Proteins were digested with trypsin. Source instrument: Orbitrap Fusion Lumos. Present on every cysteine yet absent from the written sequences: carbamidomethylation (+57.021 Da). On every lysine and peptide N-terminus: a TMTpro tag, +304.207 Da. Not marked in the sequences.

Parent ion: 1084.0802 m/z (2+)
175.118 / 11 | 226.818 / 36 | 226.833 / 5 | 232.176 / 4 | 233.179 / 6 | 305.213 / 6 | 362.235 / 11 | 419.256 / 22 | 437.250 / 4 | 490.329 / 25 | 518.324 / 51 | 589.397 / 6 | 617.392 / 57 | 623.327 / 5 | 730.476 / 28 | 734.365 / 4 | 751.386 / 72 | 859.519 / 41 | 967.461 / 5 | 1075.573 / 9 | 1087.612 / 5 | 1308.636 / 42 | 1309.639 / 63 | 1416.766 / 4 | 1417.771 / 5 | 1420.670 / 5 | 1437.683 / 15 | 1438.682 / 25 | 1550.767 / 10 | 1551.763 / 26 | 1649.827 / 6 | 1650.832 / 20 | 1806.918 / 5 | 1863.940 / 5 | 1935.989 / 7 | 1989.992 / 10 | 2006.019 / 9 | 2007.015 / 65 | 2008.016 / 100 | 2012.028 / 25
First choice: GGVVIEPMLTDQWYVR
Probability correct: 0.99
Mods: only the fixed ones; Monoisotopic mass: 2166.1468 Da; Error: -0.4 ppm; Share of listed intensity explained: 62%; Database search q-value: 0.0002
Labelled peaks: 175.118 [y1], 437.250 [y3], 623.327 [y4], 751.386 [y5], 967.461 [y7], 1308.636 [y10], 1437.683 [y11], 1550.767 [y12], 1649.827 [y13], 362.235 [b1], 419.256 [b2], 518.324 [b3], 617.392 [b4], 730.476 [b5], 859.519 [b6], 1087.612 [b8], 1416.766 [b11], 734.365 [y5-NH3], 490.329 [a3], 589.397 [a4], 1075.573 [parent-NH3(2+)], 305.213 [tag ion], 1309.639 [y10 13C], 1417.771 [b11 13C], 1438.682 [y11 13C]